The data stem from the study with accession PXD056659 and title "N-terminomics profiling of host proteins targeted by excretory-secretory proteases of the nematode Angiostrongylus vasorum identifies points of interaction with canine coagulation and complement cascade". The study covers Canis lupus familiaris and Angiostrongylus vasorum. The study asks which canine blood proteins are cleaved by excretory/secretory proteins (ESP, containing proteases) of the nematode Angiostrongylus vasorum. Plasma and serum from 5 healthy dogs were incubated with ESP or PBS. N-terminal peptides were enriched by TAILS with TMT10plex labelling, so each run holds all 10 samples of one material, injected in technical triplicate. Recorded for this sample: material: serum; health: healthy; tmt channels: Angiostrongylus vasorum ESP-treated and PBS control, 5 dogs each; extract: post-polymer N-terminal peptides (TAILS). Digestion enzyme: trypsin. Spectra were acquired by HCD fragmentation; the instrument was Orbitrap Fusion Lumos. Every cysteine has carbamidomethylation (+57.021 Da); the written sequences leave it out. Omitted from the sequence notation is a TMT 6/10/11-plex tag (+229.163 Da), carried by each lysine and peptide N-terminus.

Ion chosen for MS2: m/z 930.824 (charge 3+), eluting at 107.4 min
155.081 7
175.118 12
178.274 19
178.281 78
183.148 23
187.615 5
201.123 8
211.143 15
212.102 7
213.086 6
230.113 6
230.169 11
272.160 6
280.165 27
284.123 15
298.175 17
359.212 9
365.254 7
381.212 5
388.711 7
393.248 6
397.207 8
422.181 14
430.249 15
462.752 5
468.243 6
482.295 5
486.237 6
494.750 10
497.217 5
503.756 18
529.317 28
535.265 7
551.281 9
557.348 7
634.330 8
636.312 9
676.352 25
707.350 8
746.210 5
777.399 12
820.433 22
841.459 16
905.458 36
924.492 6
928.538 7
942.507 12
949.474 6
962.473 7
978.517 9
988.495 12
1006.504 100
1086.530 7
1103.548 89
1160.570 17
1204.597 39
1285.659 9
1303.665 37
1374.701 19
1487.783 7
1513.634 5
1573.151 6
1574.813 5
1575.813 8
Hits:
#1 EAVM[Oxidation]TQTPLSLAVTPGELATISCR - almost certain
Chemical formula: C116[13C]4H205N30[15N]O40S2
Calculated monoisotopic mass: 2789.4506 Da
Matched intensity: 76%
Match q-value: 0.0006
Precursor neutral mass: 2789.450 Da
Peptide ends: one end was not made by the enzyme
Fragment matches:
y(1): 175.118
y(3): 422.181
y(4): 535.265
y(5): 636.312
y(6): 707.350
y(7): 820.433
y(8): 949.474
y(9)++: 503.756
y(11): 1204.597
y(13): 1374.701
y(15): 1574.813
b(1): 359.212
b(2): 430.249
b(3): 529.317
b(4): 676.352
b(5): 777.399
b(6): 905.458
b(7): 1006.504
b(8): 1103.548
b(10): 1303.665
b(12): 1487.783
y(9)-H2O++: 494.750
b(6)-CH4SO: 841.459
b(7)-CH4SO: 942.507
b(7)-H2O: 988.495
b(8)-NH3: 1086.530
b(10)-H2O: 1285.659
int. PG: 155.081
int. PL-CO: 183.148
int. LS: 201.123
int. PL: 211.143
int. TQ-H2O: 212.102
int. TQ: 230.113
int. SLA: 272.160
int. PLS-H2O: 280.165
int. PGE: 284.123
int. PLS: 298.175
int. PGEL: 397.207
int. PGELA: 468.243
int. PLSLA: 482.295
cleaved tag: 230.169
y(15) 13C: 1575.813